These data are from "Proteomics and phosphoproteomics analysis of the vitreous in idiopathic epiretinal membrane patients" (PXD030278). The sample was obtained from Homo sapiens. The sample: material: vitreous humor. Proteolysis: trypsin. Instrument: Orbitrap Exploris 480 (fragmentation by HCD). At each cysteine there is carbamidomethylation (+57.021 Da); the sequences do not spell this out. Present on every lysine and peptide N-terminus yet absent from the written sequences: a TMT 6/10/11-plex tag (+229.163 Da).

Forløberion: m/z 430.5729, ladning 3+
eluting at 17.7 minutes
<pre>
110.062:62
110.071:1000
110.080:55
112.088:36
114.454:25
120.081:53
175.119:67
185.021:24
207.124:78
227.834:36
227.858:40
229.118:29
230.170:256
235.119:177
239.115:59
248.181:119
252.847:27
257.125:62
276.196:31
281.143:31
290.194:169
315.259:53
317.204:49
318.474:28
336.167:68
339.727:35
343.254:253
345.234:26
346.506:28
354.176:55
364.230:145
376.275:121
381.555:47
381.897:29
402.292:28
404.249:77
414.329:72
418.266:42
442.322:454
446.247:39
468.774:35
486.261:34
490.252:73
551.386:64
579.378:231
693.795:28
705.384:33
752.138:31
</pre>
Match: LVHVEEPHT
Match probability: 99%
Lower-ranked matches: none close
Elemental formula: C55[13C]4H93N14[15N]O17
Precursor mass error: -0.8 ppm
Matched intensity: 70%
Cleavages seen: 7 of 8
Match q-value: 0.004
From protein: Alpha-2-macroglobulin (A2M, P01023)
Location: 720-728
Neutral mass: 1288.697 Da
Cleavage: one end was not made by the enzyme
Stretches of unproven order: H8-T9
Assigned peaks: 257.125 [y(2) +HT] | 354.176 [y(3) +P] | 343.254 [b(1) +L] | 442.322 [b(2) +V] | 579.378 [b(3) +H] | 290.194 [b(3)(2+)] | 339.727 [b(4)(2+) +V] | 404.249 [b(5)(2+) +E] | 468.774 [b(6)(2+) +E] | 239.115 [y(2)-H2O] | 336.167 [y(3)-H2O] | 315.259 [a(1)] | 414.329 [a(2)] | 551.386 [a(3)] | 207.124 [int(PH-CO)] | 229.118 [int(VE)] | 235.119 [int(PH)] | 110.071 [immonium H] | 230.170 [whole tag]